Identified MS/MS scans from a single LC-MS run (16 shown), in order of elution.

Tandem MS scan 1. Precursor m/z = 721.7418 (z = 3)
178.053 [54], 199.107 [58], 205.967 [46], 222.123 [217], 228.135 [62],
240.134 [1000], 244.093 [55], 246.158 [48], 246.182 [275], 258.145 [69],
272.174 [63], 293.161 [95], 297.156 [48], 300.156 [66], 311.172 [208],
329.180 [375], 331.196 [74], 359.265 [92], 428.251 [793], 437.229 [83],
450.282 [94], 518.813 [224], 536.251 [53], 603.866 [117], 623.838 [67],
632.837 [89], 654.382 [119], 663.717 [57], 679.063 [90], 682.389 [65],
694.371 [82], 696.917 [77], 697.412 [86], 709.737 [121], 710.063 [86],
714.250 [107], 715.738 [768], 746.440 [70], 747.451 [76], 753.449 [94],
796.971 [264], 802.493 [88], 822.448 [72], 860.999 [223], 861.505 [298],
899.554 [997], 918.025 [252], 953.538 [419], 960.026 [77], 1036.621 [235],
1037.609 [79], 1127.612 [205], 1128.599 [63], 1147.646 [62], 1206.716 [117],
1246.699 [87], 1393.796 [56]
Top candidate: EKANGATVSVGIHPSKVEIVK
Chance of being right: 99%
Lower-ranked matches: n/a
Error: -1.1 ppm
Matched intensity: 69%
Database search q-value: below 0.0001
Residues whose order the peaks leave open: E1-K2, G5-A6, S9-V10, G11-I12, S15-E18, V20-K21
Fragment assignments:
y2	246.18
y3	359.27
y7	802.49
y8	899.55
y8++	450.28
y9	1036.62
y9++	518.81
y11	1206.72
y11++	603.87
y13++	696.92
y14++	746.44
y15++	796.97
y17++	861.00
y18++	918.03
y19++	953.54
b2	258.15
b3	329.18
b12	1127.61
b13++	632.84
b2-H2O	240.13
b3-H2O	311.17
b13-H2O++	623.84
parent-H2O+++	715.74
internal PSKVEI	654.38
y13++ iso1	697.41
y17++ iso1	861.51

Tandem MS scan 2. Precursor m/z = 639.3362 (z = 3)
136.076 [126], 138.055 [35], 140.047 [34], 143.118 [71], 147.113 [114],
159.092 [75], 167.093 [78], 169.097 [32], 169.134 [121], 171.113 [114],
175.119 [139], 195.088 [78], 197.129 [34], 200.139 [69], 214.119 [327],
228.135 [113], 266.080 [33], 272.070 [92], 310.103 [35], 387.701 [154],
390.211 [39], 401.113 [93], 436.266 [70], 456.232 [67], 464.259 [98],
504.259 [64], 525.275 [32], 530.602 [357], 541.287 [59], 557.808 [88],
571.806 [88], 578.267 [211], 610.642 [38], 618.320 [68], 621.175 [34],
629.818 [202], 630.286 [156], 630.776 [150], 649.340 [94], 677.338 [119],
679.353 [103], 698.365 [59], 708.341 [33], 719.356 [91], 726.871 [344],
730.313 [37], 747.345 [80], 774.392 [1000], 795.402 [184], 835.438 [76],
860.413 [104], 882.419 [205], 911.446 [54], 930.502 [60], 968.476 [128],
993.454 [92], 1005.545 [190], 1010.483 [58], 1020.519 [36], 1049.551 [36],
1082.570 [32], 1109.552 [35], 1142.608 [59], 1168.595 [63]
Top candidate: VNIHGGAVSIGHPVGMSGAR
Chance of being right: 99%
Lower-ranked matches: n/a
Error: +1.1 ppm
Matched intensity: 67%
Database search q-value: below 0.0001
Residues whose order the peaks leave open: V1-N2, G5-A7, S17-A19
Fragment assignments:
y1	175.12
y4	390.21
y6	578.27
y7	677.34
y8	774.39
y8++	387.70
y9	911.45
y9++	456.23
y10	968.48
y11++	541.29
y12	1168.60
y16++	726.87
y17++	795.40
y17+++	530.60
b2	214.12
b4	464.26
b7	649.34
b9	835.44
b11	1005.55
b12	1142.61
b12++	571.81
b15++	698.37
b5-NH3	504.26
b10-H2O	930.50
a4	436.27
internal AV-CO	143.12
internal HG-CO	167.09
internal PV-CO	169.13
internal AV	171.11
internal HG	195.09
internal PV	197.13
internal NI-CO	200.14
internal NI	228.14

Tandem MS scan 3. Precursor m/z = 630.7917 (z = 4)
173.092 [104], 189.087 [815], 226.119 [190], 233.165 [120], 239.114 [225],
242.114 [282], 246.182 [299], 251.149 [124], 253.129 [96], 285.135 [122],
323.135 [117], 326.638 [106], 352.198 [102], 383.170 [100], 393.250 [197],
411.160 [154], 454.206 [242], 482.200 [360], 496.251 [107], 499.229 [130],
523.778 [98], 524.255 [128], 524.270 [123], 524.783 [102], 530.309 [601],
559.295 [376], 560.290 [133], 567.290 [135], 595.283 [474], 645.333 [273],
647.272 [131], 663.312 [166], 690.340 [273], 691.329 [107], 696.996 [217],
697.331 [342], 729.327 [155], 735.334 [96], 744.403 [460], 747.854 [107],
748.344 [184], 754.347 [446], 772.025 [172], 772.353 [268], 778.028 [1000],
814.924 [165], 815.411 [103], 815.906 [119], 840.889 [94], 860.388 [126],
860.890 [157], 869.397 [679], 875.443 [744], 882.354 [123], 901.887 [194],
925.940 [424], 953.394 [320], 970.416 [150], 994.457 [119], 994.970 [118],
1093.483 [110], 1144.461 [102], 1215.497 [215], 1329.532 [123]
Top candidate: STAGDTHLGGEDFDNKMVDHFVK
Chance of being right: 99%
Lower-ranked matches: n/a
Error: -0.4 ppm
Matched intensity: 63%
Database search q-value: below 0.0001
Residues whose order the peaks leave open: S1-T2, G10-E11, F13-D14, N15-K16, V22-K23
Fragment assignments:
y2	246.18
y3	393.25
y4	530.31
y5	645.33
y6	744.40
y7	875.44
y9++	559.30
y11++	690.34
y12++	747.85
y14++	840.89
y15++	869.40
y16++	925.94
y17++	994.46
y17+++	663.31
y18+++	697.00
y19+++	735.33
y20+++	754.35
y21+++	778.03
b2	189.09
y15-H2O++	860.39
y15-NH3++	860.89
b3-H2O	242.11
b7-H2O++	326.64
internal TA	173.09
internal TH	239.11
internal HL	251.15
internal HF	285.14
internal THL	352.20
internal GDTH	411.16
internal VDHF	499.23
y18+++ iso1	697.33

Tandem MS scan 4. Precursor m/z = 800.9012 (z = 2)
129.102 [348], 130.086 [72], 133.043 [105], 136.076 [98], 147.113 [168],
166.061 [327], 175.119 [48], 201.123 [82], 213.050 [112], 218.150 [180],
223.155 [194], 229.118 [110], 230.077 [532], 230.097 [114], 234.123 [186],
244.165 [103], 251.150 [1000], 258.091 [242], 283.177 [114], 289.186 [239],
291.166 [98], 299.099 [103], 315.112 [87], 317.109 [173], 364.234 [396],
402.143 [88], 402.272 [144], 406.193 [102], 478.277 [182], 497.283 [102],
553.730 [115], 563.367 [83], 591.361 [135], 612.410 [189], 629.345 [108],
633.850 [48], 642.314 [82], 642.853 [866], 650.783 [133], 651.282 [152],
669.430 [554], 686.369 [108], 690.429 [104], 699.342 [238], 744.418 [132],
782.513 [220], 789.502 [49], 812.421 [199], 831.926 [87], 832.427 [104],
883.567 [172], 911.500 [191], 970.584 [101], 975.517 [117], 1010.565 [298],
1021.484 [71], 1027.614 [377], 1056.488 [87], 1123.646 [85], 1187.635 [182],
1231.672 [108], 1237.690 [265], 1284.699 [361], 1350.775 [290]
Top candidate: NDSPC[Carbamidomethyl]GSTIGPILAAK
Chance of being right: 99%
Lower-ranked matches: n/a
Error: -3.0 ppm
Matched intensity: 48%
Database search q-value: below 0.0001
Residues whose order the peaks leave open: N1-D2, G6-S7, P11-I12
Fragment assignments:
y1	147.11
y2	218.15
y3	289.19
y4	402.27
y6	612.41
y7	669.43
y8	782.51
y9	883.57
y11	1027.61
y12	1187.64
y13	1284.70
y13++	642.85
y14++	686.37
b2	230.08
b3	317.11
y1-H2O	129.10
y1-NH3	130.09
y2-NH3	201.12
y13-H2O++	633.85
b2-NH3	213.05
b3-H2O	299.10
internal PC[Carbamidomethyl]-CO	230.10
internal PC[Carbamidomethyl]	258.09
internal PC[Carbamidomethyl]G	315.11
internal SPC[Carbamidomethyl]G	402.14
Imm-C(cam)	133.04

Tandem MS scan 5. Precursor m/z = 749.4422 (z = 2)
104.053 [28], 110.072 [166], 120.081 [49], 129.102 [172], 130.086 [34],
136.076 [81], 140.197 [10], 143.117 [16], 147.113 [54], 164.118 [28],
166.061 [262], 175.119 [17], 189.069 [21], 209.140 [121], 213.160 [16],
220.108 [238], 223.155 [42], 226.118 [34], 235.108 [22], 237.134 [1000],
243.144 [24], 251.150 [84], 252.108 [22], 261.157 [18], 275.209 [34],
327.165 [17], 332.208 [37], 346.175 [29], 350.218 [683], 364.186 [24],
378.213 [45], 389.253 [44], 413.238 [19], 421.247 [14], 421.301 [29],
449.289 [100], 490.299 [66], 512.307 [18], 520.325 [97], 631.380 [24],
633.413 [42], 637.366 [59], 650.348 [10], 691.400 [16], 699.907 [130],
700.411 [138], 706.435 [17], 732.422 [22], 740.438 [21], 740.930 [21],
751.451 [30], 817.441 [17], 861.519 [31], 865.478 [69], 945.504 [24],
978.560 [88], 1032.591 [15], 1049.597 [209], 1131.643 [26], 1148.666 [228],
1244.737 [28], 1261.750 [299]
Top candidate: VHLVALDIFTNKK
Chance of being right: 99%
Lower-ranked matches: n/a
Error: -1.1 ppm
Matched intensity: 79%
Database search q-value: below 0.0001
Residues whose order the peaks leave open: D7-I8
Fragment assignments:
y1	147.11
y2	275.21
y3	389.25
y4	490.30
y5	637.37
y7	865.48
y8	978.56
y9	1049.60
y10	1148.67
y11	1261.75
y11++	631.38
y12++	699.91
b2	237.13
b3	350.22
b4	449.29
b5	520.33
b6	633.41
b8	861.52
y1-H2O	129.10
y1-NH3	130.09
y10-NH3	1131.64
y12-NH3++	691.40
b3-H2O	332.21
a2	209.14
parent-H2O++	740.44
parent-NH3++	740.93
internal LV	213.16
internal HL-CO	223.16
internal NK	243.14
internal HL	251.15
internal IF	261.16
internal ALDI	413.24
Imm-H	110.07
Imm-F	120.08
y12++ iso1	700.41

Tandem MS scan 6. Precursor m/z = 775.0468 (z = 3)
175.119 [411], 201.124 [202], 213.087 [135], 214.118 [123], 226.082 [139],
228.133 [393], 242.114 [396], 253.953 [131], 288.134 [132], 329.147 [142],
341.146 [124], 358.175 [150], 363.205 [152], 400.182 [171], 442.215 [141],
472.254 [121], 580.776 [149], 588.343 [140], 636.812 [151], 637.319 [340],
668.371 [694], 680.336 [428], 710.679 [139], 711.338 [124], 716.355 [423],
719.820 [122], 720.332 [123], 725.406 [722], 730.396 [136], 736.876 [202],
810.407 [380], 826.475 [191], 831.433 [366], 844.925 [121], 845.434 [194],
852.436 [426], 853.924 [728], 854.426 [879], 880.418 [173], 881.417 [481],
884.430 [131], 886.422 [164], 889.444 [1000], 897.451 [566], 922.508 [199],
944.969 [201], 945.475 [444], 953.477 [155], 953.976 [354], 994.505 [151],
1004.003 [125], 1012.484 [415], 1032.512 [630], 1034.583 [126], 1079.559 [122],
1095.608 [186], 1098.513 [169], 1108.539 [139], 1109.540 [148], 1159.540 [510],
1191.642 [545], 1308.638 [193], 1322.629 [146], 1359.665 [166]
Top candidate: GTTGTQASFLSLFDGDHGKVER
Chance of being right: 99%
Lower-ranked matches: n/a
Error: -2.4 ppm
Matched intensity: 54%
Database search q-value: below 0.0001
Residues whose order the peaks leave open: G1-T3, G15-D16, G18-E21
Fragment assignments:
y1	175.12
y5	588.34
y6	725.41
y6++	363.21
y8	897.45
y9	1012.48
y10	1159.54
y11++	636.81
y12	1359.67
y12++	680.34
y13++	736.88
y14++	810.41
y15++	853.92
y16++	889.44
y17++	953.48
y18++	1004.00
y19++	1032.51
y8-NH3	880.42
y15-H2O++	844.93
y17-NH3++	944.97
b3-H2O	242.11
b5-H2O	400.18
internal LS	201.12
y15-H2O++ iso1	845.43
y15++ iso1	854.43
y17-NH3++ iso1	945.48

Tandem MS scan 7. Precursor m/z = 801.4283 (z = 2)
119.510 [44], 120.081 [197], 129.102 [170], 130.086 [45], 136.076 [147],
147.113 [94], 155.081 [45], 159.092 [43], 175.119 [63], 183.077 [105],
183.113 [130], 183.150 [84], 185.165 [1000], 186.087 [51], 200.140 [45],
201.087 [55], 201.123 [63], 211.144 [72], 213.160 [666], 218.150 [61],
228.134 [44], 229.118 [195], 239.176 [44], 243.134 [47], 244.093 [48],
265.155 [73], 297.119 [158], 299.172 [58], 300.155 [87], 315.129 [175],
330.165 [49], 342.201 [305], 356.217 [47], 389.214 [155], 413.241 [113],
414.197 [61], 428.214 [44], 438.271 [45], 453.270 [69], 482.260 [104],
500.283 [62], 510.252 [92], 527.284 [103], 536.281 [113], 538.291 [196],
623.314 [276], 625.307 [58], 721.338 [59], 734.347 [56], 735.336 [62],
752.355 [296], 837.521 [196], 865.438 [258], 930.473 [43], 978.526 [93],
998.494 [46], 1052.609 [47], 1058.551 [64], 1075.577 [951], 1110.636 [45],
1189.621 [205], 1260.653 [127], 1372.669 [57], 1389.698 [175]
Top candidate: IVEANPLLESFGNAK
Chance of being right: 99%
Lower-ranked matches: n/a
Error: -2.5 ppm
Matched intensity: 84%
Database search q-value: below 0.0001
Residues whose order the peaks leave open: I1-V2, G12-N13
Fragment assignments:
y1	147.11
y2	218.15
y4	389.21
y5	536.28
y6	623.31
y7	752.36
y8	865.44
y9	978.53
y10	1075.58
y10++	538.29
y11	1189.62
y12	1260.65
y13	1389.70
b2	213.16
b3	342.20
b4	413.24
b5	527.28
y1-H2O	129.10
y1-NH3	130.09
y2-H2O	200.14
y2-NH3	201.12
y7-H2O	734.35
y7-NH3	735.34
y10-NH3	1058.55
y13-NH3	1372.67
b5-NH3	510.25
a2	185.17
internal EA-H2O	183.08
internal PL-CO	183.15
internal AN	186.09
internal EA	201.09
internal PL	211.14
internal VE	229.12
internal LE	243.13
internal EAN-H2O	297.12
internal VEA	300.16
internal EAN	315.13
internal LES	330.17
internal LLE	356.22
internal VEAN	414.20
internal NPLL	438.27
internal PLLE	453.27
Imm-F	120.08

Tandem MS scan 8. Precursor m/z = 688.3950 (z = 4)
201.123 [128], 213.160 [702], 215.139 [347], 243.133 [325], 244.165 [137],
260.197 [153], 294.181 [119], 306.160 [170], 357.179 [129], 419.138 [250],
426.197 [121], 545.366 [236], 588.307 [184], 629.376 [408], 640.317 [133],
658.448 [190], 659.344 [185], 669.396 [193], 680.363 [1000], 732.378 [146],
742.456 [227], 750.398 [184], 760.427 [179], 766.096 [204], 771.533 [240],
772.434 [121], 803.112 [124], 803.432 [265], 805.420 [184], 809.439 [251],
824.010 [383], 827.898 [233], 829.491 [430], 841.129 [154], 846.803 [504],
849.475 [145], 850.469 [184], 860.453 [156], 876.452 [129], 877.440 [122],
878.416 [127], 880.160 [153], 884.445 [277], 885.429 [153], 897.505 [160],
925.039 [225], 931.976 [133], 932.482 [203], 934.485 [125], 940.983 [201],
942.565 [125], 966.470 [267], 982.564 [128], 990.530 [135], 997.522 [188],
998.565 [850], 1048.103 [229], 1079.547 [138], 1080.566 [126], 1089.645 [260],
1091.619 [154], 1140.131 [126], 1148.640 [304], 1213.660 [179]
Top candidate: IVLENSVFSDHRNLQNLLILTAIK
Chance of being right: 90%
Lower-ranked matches: n/a
Error: +0.7 ppm
Matched intensity: 32%
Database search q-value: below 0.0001
Residues whose order the peaks leave open: I1-V2, L3-E4, S9-D10, H11-L17, L20-A22, I23-K24
Fragment assignments:
y2	260.20
y5	545.37
y6	658.45
y7	771.53
y14++	824.01
y16++	925.04
y17++	998.57
y18++	1048.10
y19++	1091.62
y20++	1148.64
y20+++	766.10
y22+++	846.80
b2	213.16
y20-NH3++	1140.13
internal LEN	357.18

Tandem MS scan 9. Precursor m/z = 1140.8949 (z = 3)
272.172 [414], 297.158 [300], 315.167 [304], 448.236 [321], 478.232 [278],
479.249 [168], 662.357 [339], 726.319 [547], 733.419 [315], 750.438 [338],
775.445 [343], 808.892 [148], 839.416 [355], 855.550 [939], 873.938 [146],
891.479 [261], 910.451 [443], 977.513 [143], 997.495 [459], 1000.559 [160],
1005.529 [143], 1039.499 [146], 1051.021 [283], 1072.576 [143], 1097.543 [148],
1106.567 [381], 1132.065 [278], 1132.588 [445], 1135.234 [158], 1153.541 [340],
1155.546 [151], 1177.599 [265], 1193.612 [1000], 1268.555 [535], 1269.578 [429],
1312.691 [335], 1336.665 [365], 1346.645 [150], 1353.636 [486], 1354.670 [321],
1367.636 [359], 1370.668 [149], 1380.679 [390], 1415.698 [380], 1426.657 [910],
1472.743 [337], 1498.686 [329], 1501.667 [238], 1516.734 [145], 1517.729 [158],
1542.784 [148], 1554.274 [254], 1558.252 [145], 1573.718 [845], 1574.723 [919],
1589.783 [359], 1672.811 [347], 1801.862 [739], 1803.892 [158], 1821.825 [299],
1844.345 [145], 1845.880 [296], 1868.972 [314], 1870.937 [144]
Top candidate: DKAYLASLETLDNGKPYNDSFNVDLEFTIK
Chance of being right: 90%
Lower-ranked matches: n/a
Error: -4.2 ppm
Matched intensity: 21%
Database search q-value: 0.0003
Residues whose order the peaks leave open: D1-A3, L8-D12, N13-K15, P16-N18, S20-D24, L25-K30
Fragment assignments:
y6	750.44
y11	1312.69
y15	1801.86
y18++	1051.02
y23++	1336.67
y25++	1415.70
b3	315.17
b4	478.23
b6	662.36
b18++	997.50
y6-NH3	733.42
b3-H2O	297.16
parent-NH3+++	1135.23

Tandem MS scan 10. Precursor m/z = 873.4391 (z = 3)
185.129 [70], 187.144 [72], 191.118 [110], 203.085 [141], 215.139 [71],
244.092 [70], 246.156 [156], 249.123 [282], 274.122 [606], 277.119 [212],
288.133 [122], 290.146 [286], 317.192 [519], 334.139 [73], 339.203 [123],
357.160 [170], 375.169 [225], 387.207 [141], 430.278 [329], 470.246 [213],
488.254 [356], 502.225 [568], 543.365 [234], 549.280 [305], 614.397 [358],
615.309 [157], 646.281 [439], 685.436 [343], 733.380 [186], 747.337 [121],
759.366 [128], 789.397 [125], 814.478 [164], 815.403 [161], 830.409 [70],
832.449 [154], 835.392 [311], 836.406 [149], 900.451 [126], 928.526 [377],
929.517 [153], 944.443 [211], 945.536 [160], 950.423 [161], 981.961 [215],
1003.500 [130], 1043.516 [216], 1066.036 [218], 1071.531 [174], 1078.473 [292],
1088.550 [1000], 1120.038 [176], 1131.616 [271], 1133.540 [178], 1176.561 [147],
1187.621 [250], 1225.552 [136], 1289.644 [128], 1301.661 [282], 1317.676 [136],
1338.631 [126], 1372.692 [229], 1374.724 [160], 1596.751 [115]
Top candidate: MAALTPGFTGADIANVC[Carbamidomethyl]NEAALIAAR
Chance of being right: 99%
Lower-ranked matches: n/a
Error: -1.4 ppm
Matched intensity: 49%
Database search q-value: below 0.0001
Residues whose order the peaks leave open: M1-A2, P6-F8, T9-D12, A25-R26
Fragment assignments:
y2	246.16
y3	317.19
y4	430.28
y5	543.37
y6	614.40
y7	685.44
y8	814.48
y9	928.53
y10	1088.55
y11	1187.62
y12	1301.66
y13	1372.69
y21++	1066.04
b2	203.09
b3	274.12
b4	387.21
b5	488.25
b8	789.40
b12	1133.54
y10-NH3	1071.53
b5-H2O	470.25
internal AL	185.13
internal LT-CO	187.14
internal LT	215.14
internal NE	244.09
internal FT	249.12

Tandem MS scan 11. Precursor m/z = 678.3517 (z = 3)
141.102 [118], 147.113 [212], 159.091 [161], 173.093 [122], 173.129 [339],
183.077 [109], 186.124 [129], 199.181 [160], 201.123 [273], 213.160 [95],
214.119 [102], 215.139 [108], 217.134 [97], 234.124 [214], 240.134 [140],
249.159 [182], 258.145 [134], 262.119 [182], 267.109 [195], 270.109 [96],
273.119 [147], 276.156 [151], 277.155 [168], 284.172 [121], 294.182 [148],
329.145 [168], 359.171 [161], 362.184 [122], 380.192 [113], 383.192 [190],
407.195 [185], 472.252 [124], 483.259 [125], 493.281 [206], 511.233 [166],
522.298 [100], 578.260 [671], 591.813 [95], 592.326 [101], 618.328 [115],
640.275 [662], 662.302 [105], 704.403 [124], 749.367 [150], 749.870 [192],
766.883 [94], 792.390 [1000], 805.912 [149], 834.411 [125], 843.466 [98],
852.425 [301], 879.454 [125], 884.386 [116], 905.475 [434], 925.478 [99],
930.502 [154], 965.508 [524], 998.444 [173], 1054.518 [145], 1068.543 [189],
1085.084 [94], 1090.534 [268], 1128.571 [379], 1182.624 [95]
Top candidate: NFDKLSFLYLITGNMEK
Chance of being right: 99%
Lower-ranked matches: n/a
Error: -0.3 ppm
Matched intensity: 51%
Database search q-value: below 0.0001
Residues whose order the peaks leave open: N1-F2, D3-L5, S6-F7, I11-T12, G13-N14
Fragment assignments:
y1	147.11
y2	276.16
y3	407.20
y5	578.26
y7	792.39
y8	905.48
y9	1068.54
b2	262.12
b5	618.33
b7	852.43
b8	965.51
b8++	483.26
b9	1128.57
b15++	879.45
y2-H2O	258.15
b7-H2O	834.41
a2	234.12
internal LS-CO	173.13
internal LS	201.12
internal IT	215.14
internal LY-CO	249.16
internal TGN	273.12
internal LY	277.16
Likely co-fragmented peptide: HELMEPFNVLWEKEGEFVAQFK (4+, m/z 677.59): b2 267.11, y2 294.18, b3 380.19, y4 493.28, b4 511.23, b5 640.28, y8 925.48, b8 998.44, y9 1054.52

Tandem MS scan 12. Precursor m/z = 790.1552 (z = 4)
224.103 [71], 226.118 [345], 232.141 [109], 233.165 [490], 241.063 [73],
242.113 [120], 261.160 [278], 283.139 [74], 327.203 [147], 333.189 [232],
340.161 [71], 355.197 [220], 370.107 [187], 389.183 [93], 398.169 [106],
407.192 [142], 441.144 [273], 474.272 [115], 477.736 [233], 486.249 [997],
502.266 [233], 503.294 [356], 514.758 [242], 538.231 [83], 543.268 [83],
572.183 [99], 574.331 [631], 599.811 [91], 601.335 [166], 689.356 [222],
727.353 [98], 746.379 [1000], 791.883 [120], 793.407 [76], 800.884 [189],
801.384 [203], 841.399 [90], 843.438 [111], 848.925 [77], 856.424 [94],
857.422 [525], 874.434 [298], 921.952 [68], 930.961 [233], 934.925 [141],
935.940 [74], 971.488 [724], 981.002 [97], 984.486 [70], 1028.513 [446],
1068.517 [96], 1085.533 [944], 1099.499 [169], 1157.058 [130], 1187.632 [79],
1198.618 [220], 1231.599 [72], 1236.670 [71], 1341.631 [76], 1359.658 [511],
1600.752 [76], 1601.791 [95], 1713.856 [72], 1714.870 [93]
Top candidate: FLDEDTIFHLQPSGLFVIGGPQGDAGLTGR
Chance of being right: 99%
Lower-ranked matches: n/a
Error: +1.2 ppm
Matched intensity: 81%
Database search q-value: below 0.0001
Residues whose order the peaks leave open: F1-L2, D3-L10, P12-G14, G26-L27, G29-R30
Fragment assignments:
y2	232.14
y3	333.19
y5	503.29
y6	574.33
y7	689.36
y8	746.38
y9	874.43
y10	971.49
y10++	486.25
y11	1028.51
y11++	514.76
y12	1085.53
y12++	543.27
y13	1198.62
y13++	599.81
b2	261.16
b10	1231.60
b11	1359.66
b14	1600.75
b14++	800.88
b15	1713.86
b15++	857.42
b16++	930.96
y9-H2O	856.42
y10-NH3++	477.74
b14-H2O++	791.88
b16-H2O++	921.95
a2	233.17
internal PSG-H2O	224.10
internal QP	226.12
internal PSG	242.11
internal GPQ	283.14
internal VIGG	327.20
internal GGPQ	340.16
internal PSGL	355.20
internal PQGD	398.17
internal PSGLF	502.27
internal PSGLFV	601.34
b14++ iso1	801.38
b15 iso1	1714.87

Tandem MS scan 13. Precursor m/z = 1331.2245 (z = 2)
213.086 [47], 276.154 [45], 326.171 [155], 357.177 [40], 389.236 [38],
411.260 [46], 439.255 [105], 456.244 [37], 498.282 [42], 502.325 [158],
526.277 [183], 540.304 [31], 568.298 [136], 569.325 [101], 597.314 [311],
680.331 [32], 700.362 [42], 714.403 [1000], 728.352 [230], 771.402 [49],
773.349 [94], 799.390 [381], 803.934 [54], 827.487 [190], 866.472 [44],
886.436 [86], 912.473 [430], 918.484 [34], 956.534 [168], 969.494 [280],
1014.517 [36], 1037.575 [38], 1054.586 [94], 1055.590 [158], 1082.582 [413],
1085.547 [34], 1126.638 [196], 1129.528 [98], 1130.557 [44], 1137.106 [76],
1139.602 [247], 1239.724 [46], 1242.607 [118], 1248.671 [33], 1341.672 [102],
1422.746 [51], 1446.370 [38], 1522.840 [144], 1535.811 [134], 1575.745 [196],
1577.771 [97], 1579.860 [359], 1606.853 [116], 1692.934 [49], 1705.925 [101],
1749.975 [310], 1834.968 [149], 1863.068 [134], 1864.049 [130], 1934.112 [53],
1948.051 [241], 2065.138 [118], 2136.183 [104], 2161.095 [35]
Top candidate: FGIAHAMALGLGPWLAVEIPDLIEK
Chance of being right: 99%
Lower-ranked matches: n/a
Error: -2.1 ppm
Matched intensity: 84%
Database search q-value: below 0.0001
Residues whose order the peaks leave open: F1-H5, P13-W14, P20-D21, E24-K25
Fragment assignments:
y2	276.15
y3	389.24
y4	502.33
y6	714.40
y7	827.49
y8	956.53
y9	1055.59
y10	1126.64
y11	1239.72
y13	1522.84
y14	1579.86
y15	1692.93
y16	1749.98
y17	1863.07
y18	1934.11
y19	2065.14
y20	2136.18
b5	526.28
b6	597.31
b7	728.35
b8	799.39
b9	912.47
b10	969.49
b11	1082.58
b12	1139.60
b14	1422.75
b15	1535.81
b16	1606.85
b16++	803.93
b17	1705.93
b18	1834.97
b19	1948.05
b22++	1137.11
y9-H2O	1037.58
y16-H2O++	866.47
y24-H2O++	1248.67
a5	498.28
a7	700.36
a8	771.40
a11	1054.59
internal PD	213.09
internal IPD	326.17
internal VEIP	439.26
internal PDLIE	568.30

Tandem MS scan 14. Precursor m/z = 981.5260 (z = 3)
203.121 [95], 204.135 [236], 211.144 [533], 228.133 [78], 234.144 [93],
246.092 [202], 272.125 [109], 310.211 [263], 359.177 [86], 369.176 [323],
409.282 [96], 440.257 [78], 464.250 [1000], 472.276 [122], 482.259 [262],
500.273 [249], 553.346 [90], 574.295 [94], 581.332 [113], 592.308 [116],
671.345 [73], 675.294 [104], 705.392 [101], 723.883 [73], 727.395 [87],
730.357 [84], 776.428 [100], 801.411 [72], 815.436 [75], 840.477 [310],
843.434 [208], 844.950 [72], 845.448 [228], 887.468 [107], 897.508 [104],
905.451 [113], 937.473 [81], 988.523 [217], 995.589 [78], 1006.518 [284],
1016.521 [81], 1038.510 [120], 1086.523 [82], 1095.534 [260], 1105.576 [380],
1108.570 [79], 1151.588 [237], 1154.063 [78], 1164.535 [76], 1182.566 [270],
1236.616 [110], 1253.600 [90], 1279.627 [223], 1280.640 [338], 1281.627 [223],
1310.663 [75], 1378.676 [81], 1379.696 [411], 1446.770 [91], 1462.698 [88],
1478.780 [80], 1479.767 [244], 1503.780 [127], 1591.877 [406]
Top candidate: AITDVINIGIGGSDLGPLMVTEALQPYGK
Chance of being right: 99%
Lower-ranked matches: n/a
Error: +3.1 ppm
Matched intensity: 50%
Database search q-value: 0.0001
Residues whose order the peaks leave open: A1-I2, T3-V5, I6-N7, I10-L15, P17-L18, T21-E22, P26-Y27, G28-K29
Fragment assignments:
y2	204.14
y4	464.25
y5	592.31
y6	705.39
y7	776.43
y9	1006.52
y10	1105.58
y11	1236.62
y13	1446.77
y13++	723.88
y14	1503.78
y22++	1108.57
y27++	1379.70
b5	500.27
b7	727.40
b8	840.48
b9	897.51
y8-H2O	887.47
y9-H2O	988.52
b5-H2O	482.26
b16-H2O	1478.78
b16-NH3	1479.77
a5	472.28
internal PL	211.14
internal IN	228.13
internal PLMVTE	671.35

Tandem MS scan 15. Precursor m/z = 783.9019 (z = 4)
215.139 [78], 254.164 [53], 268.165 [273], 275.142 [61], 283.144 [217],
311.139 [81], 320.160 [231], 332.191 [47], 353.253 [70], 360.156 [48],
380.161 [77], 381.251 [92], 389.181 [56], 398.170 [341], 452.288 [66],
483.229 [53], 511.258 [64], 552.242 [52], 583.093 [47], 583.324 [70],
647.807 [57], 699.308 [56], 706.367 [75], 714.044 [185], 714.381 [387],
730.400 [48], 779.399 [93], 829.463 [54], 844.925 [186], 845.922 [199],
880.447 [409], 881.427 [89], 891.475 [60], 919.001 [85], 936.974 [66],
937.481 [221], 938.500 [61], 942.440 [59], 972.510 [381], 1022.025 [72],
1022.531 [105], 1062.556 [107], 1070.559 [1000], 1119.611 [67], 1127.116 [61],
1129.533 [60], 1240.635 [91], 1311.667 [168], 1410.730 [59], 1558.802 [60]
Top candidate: TAFYSFYLPVALAMFVAGIKDEASHANAK
Chance of being right: 99%
Lower-ranked matches: n/a
Error: -0.2 ppm
Matched intensity: 76%
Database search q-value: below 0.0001
Residues whose order the peaks leave open: T1-F3, S5-Y7, G18-K20, D21-A26, N27-K29
Fragment assignments:
y3	332.19
y9	942.44
y12	1240.64
y13	1311.67
y14	1410.73
y15++	779.40
y16++	844.93
y17++	880.45
y18++	936.97
y19++	972.51
y20++	1022.03
y21++	1070.56
y21+++	714.04
y22++	1127.12
y26+++	938.50
b3	320.16
b4	483.23
b5-H2O	552.24
b6-H2O	699.31
internal PVA	268.17
internal FY-CO	283.14
internal FY	311.14
internal FYS-H2O	380.16
internal LPVA	381.25
internal FYS	398.17
internal PVALA	452.29
internal SFYL	511.26
internal PVALAM	583.32
y21+++ iso1	714.38
y20++ iso1	1022.53

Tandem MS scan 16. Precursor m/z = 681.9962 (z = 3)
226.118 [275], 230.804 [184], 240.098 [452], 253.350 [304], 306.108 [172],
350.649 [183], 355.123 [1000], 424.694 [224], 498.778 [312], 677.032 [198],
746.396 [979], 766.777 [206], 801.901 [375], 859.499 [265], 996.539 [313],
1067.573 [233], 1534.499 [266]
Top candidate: [Gln->pyro-Glu]-QQDAQEFFAHLLETIDR
Chance of being right: 90%
Lower-ranked matches: n/a
Error: -1.5 ppm
Matched intensity: 60%
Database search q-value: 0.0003
Residues whose order the peaks leave open: Q1-Q2, A4-F8, L12-R17
Fragment assignments:
y6	746.40
y7	859.50
y8	996.54
y8++	498.78
y9	1067.57
b2	240.10
b3	355.12

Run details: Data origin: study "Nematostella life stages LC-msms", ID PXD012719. Taxonomy: Nematostella vectensis. Protease used: trypsin. Note that the data were acquired on Q Exactive with HCD fragmentation.